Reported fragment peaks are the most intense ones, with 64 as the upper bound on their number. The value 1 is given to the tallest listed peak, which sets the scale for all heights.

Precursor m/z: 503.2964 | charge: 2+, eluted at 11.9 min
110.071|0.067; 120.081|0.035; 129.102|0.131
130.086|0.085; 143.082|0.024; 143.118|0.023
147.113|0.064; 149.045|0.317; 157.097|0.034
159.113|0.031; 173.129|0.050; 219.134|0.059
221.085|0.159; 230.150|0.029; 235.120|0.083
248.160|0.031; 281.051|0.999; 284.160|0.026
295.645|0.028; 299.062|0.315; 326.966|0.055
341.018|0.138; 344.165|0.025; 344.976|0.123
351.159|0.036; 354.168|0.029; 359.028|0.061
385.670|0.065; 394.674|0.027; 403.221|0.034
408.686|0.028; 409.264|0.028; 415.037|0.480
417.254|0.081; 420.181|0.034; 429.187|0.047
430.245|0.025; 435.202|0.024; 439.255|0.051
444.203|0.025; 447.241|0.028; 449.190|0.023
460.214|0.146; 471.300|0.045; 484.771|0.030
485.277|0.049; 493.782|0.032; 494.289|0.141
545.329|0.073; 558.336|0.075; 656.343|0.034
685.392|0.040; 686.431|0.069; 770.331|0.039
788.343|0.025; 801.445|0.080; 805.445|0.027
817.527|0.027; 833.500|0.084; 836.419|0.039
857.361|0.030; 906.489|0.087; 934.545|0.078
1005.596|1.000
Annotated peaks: {"147.11": "y1+", "471.30": "y4+", "558.34": "y5+", "686.43": "y6+", "833.50": "y7+", "417.25": "y7++", "934.55": "y8+", "430.25": "b8++", "129.10": "y1-H2O+", "130.09": "y1-NH3+", "494.29": "p-H2O++", "120.08": "imm(F)"}
Sequence: ATFKSRAPK
ID confidence: 90%
Competing matches: none close
PTMs: none; Formula: C45H76N14O12; Theoretical neutral mass: 1004.5767 Da; Mass error: +1.5 ppm; Bonds covered: 6 of 8; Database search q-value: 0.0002; From protein: Protein capicua homolog (CIC, Q96RK0); Species: Homo sapiens; Neutral mass: 1004.578 Da; Residues whose order the peaks leave open: R6-P8

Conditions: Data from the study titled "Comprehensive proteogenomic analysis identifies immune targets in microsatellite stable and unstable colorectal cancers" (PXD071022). Material from Homo sapiens was analysed. Sample details: material: primary tumor tissue (colon); clinical group: colorectal adenocarcinoma; extract: HLA class I peptides (W6/32 immunoprecipitation). The workflow contained no protease digestion step. Which instrument? Orbitrap Ascend.